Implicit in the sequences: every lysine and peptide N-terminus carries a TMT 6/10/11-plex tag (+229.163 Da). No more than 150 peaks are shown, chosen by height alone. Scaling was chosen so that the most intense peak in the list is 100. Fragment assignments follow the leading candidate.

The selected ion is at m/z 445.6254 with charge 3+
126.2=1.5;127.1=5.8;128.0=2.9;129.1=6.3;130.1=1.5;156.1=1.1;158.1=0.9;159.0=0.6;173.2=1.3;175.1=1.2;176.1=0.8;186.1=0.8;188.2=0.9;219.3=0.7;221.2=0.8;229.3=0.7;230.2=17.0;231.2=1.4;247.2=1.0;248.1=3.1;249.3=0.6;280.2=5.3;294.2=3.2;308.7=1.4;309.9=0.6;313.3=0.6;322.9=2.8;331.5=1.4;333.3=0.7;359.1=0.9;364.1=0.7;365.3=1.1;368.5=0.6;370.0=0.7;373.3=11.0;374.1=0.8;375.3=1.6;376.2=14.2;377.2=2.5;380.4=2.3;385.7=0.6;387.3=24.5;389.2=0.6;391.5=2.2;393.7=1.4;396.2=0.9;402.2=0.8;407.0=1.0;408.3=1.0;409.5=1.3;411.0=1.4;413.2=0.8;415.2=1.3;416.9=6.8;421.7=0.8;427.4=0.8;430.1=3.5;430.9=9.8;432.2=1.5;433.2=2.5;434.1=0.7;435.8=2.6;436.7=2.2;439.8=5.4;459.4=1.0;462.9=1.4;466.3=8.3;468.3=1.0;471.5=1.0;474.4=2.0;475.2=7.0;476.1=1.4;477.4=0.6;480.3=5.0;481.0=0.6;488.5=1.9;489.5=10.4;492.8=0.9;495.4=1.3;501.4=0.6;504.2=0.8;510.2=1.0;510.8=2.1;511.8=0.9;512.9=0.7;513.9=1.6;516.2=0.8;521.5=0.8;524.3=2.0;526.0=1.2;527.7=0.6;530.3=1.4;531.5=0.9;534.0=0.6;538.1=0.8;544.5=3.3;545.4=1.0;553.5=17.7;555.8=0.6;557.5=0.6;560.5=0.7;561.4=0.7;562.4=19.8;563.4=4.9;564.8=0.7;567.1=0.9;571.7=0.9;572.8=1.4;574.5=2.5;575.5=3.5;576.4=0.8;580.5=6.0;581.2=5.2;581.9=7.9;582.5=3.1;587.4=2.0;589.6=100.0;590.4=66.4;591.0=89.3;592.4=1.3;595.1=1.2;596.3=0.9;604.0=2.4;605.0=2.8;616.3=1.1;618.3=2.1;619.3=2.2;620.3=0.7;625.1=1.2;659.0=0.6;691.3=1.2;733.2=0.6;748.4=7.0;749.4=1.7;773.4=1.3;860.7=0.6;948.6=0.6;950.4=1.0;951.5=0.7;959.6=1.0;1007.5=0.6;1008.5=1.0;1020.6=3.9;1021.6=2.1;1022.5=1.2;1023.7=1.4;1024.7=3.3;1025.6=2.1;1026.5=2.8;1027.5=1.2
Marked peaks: 376.2 y_1 +K; 475.2 y_2 +V; 373.3 b_4^2; 430.9 b_5^2 +D; 480.3 b_6^2 +V; 377.2 y_1 isotope; 476.1 y_2 isotope
Best hit: VFRIDVK
Match confidence: 50%
Next best: n/a

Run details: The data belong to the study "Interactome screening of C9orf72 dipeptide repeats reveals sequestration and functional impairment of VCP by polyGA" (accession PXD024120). This one is from Homo sapiens. The study maps the proximity interactomes of the five C9orf72 dipeptide repeat proteins (polyGA, polyGR, polyPR, polyPA, polyGP; 125 repeats) fused to BioID2 and overexpressed in HEK293T cells, compared with BioID2 alone. Biotinylated proteins were pulled down with streptavidin and quantified in triplicate by TMT multiplexing, and the polyGA–VCP interaction was followed up. The sample: strain: HEK293T; material: cells; extract: streptavidin pull-down of biotinylated proteins; mixed conditions: BioID2 alone, BioID2-polyGP, -polyGA, -polyPA, -polyGR, -polyPR, pools. Cleavage enzyme: trypsin. Setup: Orbitrap Fusion Lumos, CID. Fragment m/z values are accurate only to about 0.5.